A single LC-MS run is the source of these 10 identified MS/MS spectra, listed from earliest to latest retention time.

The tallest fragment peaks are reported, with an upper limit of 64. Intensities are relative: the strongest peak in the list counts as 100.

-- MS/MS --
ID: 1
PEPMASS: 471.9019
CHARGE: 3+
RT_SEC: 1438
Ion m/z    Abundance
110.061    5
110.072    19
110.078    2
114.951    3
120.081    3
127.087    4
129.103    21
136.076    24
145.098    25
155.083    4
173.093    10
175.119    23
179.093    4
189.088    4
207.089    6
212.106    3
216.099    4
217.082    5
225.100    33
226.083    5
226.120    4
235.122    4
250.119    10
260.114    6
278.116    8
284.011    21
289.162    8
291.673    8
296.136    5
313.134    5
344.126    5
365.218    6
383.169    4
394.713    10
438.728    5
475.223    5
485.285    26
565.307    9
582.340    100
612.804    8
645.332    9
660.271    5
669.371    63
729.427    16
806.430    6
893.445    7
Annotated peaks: 110.072: imm. H; 136.076: imm. Y; 145.098: a2; 155.083: b2-18; 173.093: b2; 175.119: y1; 207.089: int(SH-18); 216.099: int(TN); 225.100: int(SH); 250.119: int(NY-28); 278.116: int(NY); 289.162: y2; 291.673: y5^2; 296.136: int(ASH); 383.169: int(ASHS); 394.713: y7-18^2; 485.285: y4; 565.307: y5-17; 582.340: y5; 669.371: y6; 806.430: y7
Plausible peptides:
1. ATNYASHSPPVNR	99%
Elemental formula: C60H92N20O20 | Measured neutral mass: 1412.684 Da | Residues the ladder does not order: A1-T2, N3-S6, P10-V11

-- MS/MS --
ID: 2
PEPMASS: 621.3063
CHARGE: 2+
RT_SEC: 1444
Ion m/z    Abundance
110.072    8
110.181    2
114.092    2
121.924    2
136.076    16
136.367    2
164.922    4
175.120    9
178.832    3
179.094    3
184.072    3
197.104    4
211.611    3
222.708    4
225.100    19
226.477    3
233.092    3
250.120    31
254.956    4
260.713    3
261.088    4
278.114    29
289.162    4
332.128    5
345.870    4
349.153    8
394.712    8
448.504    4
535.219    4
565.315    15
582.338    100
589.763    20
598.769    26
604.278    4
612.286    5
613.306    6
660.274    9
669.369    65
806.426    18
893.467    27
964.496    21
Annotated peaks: 110.072: imm. H; 136.076: imm. Y; 175.120: y1; 197.104: int(SH-28); 225.100: int(SH); 250.120: a2; 261.088: b2-17; 278.114: b2; 289.162: y2; 332.128: b3-17; 349.153: b3; 394.712: y7-18^2; 565.315: y5-17; 582.338: y5; 660.274: b6; 669.369: y6; 806.426: y7; 893.467: y8; 964.496: y9
Plausible peptides:
1. NYASHSPPVNR	99%
Elemental formula: C53H80N18O17 | Measured neutral mass: 1240.598 Da | Residues the ladder does not order: N1-Y2, P7-V9

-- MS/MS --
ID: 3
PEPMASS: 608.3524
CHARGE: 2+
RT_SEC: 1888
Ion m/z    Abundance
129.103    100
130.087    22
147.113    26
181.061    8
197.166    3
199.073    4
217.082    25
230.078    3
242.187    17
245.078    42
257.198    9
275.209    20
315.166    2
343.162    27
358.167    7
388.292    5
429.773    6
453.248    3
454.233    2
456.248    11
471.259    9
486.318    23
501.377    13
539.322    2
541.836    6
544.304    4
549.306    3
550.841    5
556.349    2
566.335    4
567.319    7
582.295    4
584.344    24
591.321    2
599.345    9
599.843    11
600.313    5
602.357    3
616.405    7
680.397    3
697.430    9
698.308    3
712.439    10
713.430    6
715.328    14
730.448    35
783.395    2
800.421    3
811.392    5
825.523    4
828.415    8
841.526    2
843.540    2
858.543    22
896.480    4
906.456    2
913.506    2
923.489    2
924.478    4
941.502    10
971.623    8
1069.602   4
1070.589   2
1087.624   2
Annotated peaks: 129.103: y1-18; 130.087: y1-17; 147.113: y1; 217.082: a2; 230.078: int(ND); 242.187: int(LK); 245.078: b2; 257.198: y2-18; 275.209: y2; 343.162: int(NDL); 388.292: y3; 429.773: y7^2; 456.248: int(NDLL); 471.259: int(LKND); 486.318: y8^2; 501.377: y4; 541.836: y9-18^2; 550.841: y9^2; 582.295: b5-18; 599.345: prec-18^2; 599.843: prec-17^2; 616.405: y5; 698.308: b6-17; 712.439: y6-18; 715.328: b6; 730.448: y6; 800.421: a7; 811.392: b7-17; 828.415: b7; 858.543: y7; 913.506: a8; 923.489: b8-18; 924.478: b8-17; 941.502: b8; 971.623: y8; 1069.602: b9
Plausible peptides:
1. DELKNDLLKK	99%
Elemental formula: C53H94N14O18 | Measured neutral mass: 1214.690 Da | Residues the ladder does not order: none

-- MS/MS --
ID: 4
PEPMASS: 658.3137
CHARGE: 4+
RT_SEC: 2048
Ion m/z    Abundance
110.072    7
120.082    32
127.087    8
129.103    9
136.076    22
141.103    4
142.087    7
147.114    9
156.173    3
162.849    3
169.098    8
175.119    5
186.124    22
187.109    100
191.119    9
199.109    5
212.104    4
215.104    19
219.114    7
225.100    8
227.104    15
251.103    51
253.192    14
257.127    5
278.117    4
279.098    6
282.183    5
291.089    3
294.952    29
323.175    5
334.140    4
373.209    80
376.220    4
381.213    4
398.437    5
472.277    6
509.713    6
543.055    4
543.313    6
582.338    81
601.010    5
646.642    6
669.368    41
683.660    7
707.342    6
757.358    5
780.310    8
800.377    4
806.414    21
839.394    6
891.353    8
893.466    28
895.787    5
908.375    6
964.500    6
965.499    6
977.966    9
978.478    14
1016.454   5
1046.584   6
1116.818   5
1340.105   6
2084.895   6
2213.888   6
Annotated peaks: 110.072: imm. H; 120.082: imm. F; 136.076: imm. Y; 175.119: y1; 187.109: a2; 191.119: int(FA-28); 212.104: int(PN); 215.104: b2; 219.114: int(FA); 225.100: int(SH); 278.117: int(NY); 334.140: int(FAD); 381.213: int(SPPV); 582.338: y5; 669.368: y6; 707.342: y13^2; 893.466: y8; 964.500: y9; 965.499: y9 isotope; 977.966: y18^2; 1016.454: b19-17^2
Plausible peptides:
1. N(+0.98)VFADQPNKSDATNYASHSPPVNR	85%
2. anything else	15%
Elemental formula: C112H168N34O40 | Measured neutral mass: 2629.226 Da | Residues the ladder does not order: N1-V2, F3-Q6, P7-D11, A12-Y15, S17-H18, P20-N23

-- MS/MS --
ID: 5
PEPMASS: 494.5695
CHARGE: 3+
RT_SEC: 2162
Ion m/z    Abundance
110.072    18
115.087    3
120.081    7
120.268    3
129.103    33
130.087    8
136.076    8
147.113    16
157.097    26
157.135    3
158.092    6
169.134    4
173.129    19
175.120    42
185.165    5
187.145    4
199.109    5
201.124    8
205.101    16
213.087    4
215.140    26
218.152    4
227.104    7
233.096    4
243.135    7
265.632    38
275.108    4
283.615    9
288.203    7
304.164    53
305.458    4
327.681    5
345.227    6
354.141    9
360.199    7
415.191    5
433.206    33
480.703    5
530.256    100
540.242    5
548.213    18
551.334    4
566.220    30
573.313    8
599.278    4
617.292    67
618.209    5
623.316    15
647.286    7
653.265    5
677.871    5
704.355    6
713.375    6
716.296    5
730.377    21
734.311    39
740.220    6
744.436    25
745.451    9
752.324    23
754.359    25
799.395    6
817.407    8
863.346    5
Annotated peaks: 110.072: imm. H; 158.092: y1-17; 173.129: int(SL-28); 175.120: y1; 199.109: int(PE-28); 201.124: int(SL); 213.087: b2; 227.104: int(PE); 265.632: y4^2; 283.615: b5^2; 304.164: y2; 354.141: int(DHT); 415.191: y3-18; 433.206: y3; 530.256: y4; 548.213: b5-18; 566.220: b5; 599.278: y5-18; 617.292: y5; 647.286: b6-18; 730.377: y6; 734.311: b7-18; 752.324: b7; 799.395: y7-18; 817.407: y7
Plausible peptides:
1. PDHTDVSLSPEER	99%
Elemental formula: C61H96N18O25 | Measured neutral mass: 1480.687 Da | Residues the ladder does not order: P1-D2, H3-D5

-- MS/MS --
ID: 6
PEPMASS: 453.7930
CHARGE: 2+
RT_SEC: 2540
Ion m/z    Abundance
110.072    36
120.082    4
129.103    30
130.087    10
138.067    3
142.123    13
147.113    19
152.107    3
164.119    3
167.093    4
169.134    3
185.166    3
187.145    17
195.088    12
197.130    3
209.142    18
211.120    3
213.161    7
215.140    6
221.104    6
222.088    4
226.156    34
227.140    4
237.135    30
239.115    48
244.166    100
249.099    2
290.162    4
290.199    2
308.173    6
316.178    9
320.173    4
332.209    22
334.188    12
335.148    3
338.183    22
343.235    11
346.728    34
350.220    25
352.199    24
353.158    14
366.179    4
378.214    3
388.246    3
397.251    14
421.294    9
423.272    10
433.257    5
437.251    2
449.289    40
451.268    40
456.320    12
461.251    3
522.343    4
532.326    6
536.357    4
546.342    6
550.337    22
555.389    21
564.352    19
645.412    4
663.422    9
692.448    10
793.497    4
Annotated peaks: 110.072: imm. H; 129.103: y1-18; 130.087: y1-17; 147.113: y1; 185.166: int(VI-28); 187.145: a2; 197.130: b2-18; 209.142: int(HV-28); 211.120: int(TH-28); 213.161: int(VI); 215.140: b2; 221.104: int(TH-18); 226.156: y2-18; 227.140: y2-17; 237.135: int(HV); 239.115: int(TH); 244.166: y2; 320.173: int(THV-18); 334.188: b3-18; 338.183: int(THV); 343.235: y3; 346.728: y6^2; 350.220: int(HVI); 352.199: b3; 388.246: y7-18^2; 397.251: y7^2; 423.272: a4; 433.257: b4-18; 449.289: int(HVIV); 451.268: b4; 456.320: y4; 536.357: a5; 546.342: b5-18; 555.389: y5; 564.352: b5; 645.412: b6-18; 663.422: b6; 692.448: y6; 793.497: y7
Plausible peptides:
1. ITHVIVPK	99%
Elemental formula: C43H75N11O10 | Measured neutral mass: 905.571 Da | Residues the ladder does not order: none

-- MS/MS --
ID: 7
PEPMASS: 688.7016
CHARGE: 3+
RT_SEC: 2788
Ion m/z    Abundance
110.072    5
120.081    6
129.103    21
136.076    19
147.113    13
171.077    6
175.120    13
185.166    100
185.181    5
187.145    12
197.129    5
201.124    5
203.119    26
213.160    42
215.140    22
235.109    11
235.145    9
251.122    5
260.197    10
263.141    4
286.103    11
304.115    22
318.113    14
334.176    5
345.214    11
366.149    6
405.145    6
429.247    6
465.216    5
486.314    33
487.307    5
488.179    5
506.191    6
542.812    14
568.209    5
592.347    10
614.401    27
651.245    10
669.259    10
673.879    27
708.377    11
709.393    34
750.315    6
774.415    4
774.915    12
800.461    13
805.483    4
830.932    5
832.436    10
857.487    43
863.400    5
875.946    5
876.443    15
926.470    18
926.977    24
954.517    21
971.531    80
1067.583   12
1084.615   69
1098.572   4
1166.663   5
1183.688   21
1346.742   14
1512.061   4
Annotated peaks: 136.076: imm. Y; 175.120: y1; 185.166: a2; 187.145: int(LT-28); 197.129: int(LT-18); 213.160: b2; 215.140: int(LT); 235.109: int(AY); 235.145: y4-17^2; 263.141: int(YV); 286.103: int(TSD-18); 304.115: int(TSD); 318.113: int(DMA); 334.176: int(AYV); 366.149: int(MAY); 405.145: int(SDMA); 429.247: y8^2; 465.216: int(MAYV); 542.812: y10^2; 592.347: y11^2; 614.401: y5; 673.879: y12^2; 709.393: y13^2; 774.915: y14^2; 800.461: y7; 832.436: y15^2; 857.487: y8; 863.400: b8-18; 875.946: y16^2; 926.470: y17^2; 926.977: y17^2 isotope; 971.531: y9; 1067.583: y10-17; 1084.615: y10; 1166.663: y11-17; 1183.688: y11; 1346.742: y12
Plausible peptides:
1. VLTSDMAYVINGGEKPTIR	99%
Elemental formula: C90H150N24O29S | Measured neutral mass: 2063.083 Da | Residues the ladder does not order: V1-L2, G13-E14, K15-I18

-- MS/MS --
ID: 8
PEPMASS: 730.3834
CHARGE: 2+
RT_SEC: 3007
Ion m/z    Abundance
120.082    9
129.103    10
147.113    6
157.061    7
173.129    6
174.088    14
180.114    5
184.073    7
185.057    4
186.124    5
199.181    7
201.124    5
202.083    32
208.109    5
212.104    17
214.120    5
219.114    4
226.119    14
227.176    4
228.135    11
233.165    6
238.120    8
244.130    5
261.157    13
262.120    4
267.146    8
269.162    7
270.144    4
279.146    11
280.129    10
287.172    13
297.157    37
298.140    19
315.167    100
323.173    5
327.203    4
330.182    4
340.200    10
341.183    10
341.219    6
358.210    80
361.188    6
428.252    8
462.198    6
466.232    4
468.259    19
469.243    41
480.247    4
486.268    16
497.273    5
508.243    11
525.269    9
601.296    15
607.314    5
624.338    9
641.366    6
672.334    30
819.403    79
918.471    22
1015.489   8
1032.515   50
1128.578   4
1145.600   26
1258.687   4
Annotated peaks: 120.082: imm. F; 129.103: y1-18; 147.113: y1; 173.129: int(SL-28); 174.088: a2; 184.073: b2-18; 185.057: b2-17; 186.124: int(NV-28); 199.181: int(LL-28); 201.124: int(SL); 202.083: b2; 212.104: int(PN); 214.120: int(NV); 219.114: int(FA); 226.119: int(QP); 227.176: int(LL); 228.135: int(LN); 244.130: y2-17; 261.157: y2; 287.172: a3; 297.157: b3-18; 298.140: b3-17; 315.167: b3; 327.203: int(LNV); 340.200: y3-18; 341.183: y3-17; 341.219: int(LLN); 358.210: y3; 361.188: int(NVF); 428.252: b4; 462.198: int(FADQ); 468.259: y4-18; 469.243: y4-17; 486.268: y4; 508.243: y9-17^2; 525.269: b5-17; 601.296: y5; 624.338: b6-17; 641.366: b6; 672.334: y6; 819.403: y7; 918.471: y8; 1015.489: y9-17; 1032.515: y9; 1128.578: y10-17; 1145.600: y10; 1258.687: y11
Plausible peptides:
1. NSLLNVFADQPNK	99%
Elemental formula: C64H102N18O21 | Measured neutral mass: 1458.752 Da | Residues the ladder does not order: N1-S2

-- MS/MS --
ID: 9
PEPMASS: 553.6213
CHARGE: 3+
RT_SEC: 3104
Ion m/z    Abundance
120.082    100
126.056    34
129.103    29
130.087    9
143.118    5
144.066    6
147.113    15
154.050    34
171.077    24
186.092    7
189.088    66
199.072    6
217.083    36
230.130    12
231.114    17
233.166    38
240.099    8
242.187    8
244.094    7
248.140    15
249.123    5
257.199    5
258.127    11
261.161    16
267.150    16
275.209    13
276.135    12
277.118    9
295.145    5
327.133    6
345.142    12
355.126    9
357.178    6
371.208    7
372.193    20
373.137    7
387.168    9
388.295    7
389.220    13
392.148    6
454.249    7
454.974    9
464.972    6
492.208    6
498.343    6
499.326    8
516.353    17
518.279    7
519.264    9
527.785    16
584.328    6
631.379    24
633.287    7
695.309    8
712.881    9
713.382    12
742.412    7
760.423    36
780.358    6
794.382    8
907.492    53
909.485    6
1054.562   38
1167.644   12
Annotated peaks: 120.082: imm. F; 129.103: y1-18; 130.087: y1-17; 147.113: y1; 189.088: a2; 199.072: b2-18; 217.083: b2; 233.166: int(FL-28); 242.187: int(LK); 244.094: int(DQ); 248.140: int(QF-28); 249.123: int(FE-28); 257.199: y2-18; 261.161: int(FL); 267.150: int(FF-28); 275.209: y2; 276.135: int(QF); 277.118: int(FE); 295.145: int(FF); 327.133: b3-18; 345.142: b3; 355.126: int(EDQ-18); 357.178: int(DQL); 373.137: int(EDQ); 388.295: y3; 389.220: int(QFL); 392.148: int(FED); 454.249: y7^2; 492.208: b4; 498.343: y4-18; 499.326: y4-17; 516.353: y4; 527.785: y8^2; 584.328: y9^2; 631.379: y5; 712.881: y11-18^2; 713.382: y11-17^2; 742.412: y6-18; 760.423: y6; 907.492: y7; 1054.562: y8; 1167.644: y9
Plausible peptides:
1. SEQFLFFEDQLKK	99%
Elemental formula: C78H115N17O23 | Measured neutral mass: 1657.842 Da | Residues the ladder does not order: S1-E2

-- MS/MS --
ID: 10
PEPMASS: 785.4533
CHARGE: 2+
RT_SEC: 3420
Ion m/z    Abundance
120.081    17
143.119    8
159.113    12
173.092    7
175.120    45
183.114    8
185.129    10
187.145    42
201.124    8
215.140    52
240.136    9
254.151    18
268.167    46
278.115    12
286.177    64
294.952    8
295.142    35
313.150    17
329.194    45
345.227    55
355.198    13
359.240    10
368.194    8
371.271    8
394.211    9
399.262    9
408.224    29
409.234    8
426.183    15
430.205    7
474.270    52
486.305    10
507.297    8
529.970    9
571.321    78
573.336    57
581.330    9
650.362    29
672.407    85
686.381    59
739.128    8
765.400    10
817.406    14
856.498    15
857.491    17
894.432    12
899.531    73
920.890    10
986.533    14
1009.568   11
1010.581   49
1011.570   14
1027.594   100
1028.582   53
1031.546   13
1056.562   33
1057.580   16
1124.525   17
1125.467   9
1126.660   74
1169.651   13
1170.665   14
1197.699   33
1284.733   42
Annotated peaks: 173.092: b2; 175.120: y1; 183.114: int(LS-18); 187.145: int(TL-28); 201.124: int(LS); 215.140: int(TL); 268.167: b3-18; 286.177: b3; 345.227: y3; 355.198: b4-18; 474.270: y4; 573.336: y5; 672.407: y6; 899.531: y8; 1027.594: y9; 1126.660: y10; 1197.699: y11; 1284.733: y12
Plausible peptides:
1. ATLSAVQNLVVEGLR	99%
Elemental formula: C68H120N20O22 | Measured neutral mass: 1568.892 Da | Residues the ladder does not order: A1-T2, N8-L9, G13-L14

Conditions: Biological source: Homo sapiens. Method used for fragmentation: HCD.